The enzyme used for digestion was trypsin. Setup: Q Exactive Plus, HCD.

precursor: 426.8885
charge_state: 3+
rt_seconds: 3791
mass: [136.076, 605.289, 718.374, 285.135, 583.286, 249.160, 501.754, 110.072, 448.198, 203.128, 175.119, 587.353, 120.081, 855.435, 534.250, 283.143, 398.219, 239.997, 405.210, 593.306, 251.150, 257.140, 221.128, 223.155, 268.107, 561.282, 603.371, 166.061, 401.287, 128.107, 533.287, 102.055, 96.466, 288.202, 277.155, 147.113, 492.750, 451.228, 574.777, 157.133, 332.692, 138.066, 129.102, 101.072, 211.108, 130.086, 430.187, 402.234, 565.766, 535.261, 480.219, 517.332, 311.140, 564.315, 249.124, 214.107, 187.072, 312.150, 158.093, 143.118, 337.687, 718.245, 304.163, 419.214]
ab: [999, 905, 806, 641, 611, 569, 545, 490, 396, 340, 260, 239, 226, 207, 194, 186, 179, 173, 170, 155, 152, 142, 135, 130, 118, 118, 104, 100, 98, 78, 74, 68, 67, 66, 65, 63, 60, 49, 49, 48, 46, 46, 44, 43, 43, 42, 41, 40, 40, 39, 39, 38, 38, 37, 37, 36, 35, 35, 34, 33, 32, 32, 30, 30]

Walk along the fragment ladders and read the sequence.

The uncharged mass of the precursor at m/z 426.8885 (3+) is 1277.644 Da.

y fragments, read from the C-terminus, starting with one water and one proton (19.018):
y1 175.119: +156.101 = R
y2 304.163: +129.044 = E
y3 405.210: +101.047 = T
y4 534.250: +129.040 = E
y5 605.289: +71.039 = A
y6 718.374: +113.085 = L/I
y7 855.435: +137.061 = H
Step from the last y ion to MH+: 423.22 = a gap of unknown composition

b series, N-terminal residue first, counted from a proton (1.007):
b2 277.155: +276.148 = possibly L/I + Y (order not shown)
b4 561.282: +284.127 = possibly F + H (order not shown)

Given the precursor mass, the b ion at 277.155 and the y ion at 855.435 break bonds that are 147.07 apart: F

Sequence with mass gaps: <gap 276.148>FHLAETER. Mass does not tell L from I, so L stands for either.

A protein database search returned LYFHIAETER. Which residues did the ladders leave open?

- LY: calculated 276.147, observed 276.148
Total: 1277.640 Da calculated, 1277.644 Da from the precursor.

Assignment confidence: 99%
Matched peaks: 136.076: imm. Y, 605.289: y5, 718.374: y6, 285.135: int. FH, 583.286: y9++, 249.160: a2, 501.754: y8++, 110.072: imm. H, 448.198: int. YFH, 175.119: y1, 120.081: imm. F, 855.435: y7, 534.250: y4, 283.143: int. YF-CO, 398.219: int. FHI, 405.210: y3, 251.150: int. HI, 257.140: int. FH-CO, 223.155: int. HI-CO, 561.282: b4, 533.287: a4, 102.055: imm. E, 277.155: b2, 492.750: y8-H2O++, 451.228: int. HIAE, 574.777: y9-NH3++, 311.140: int. YF, 158.093: y1-NH3, 337.687: b5++, 304.163: y2, 419.214: y7-H2O++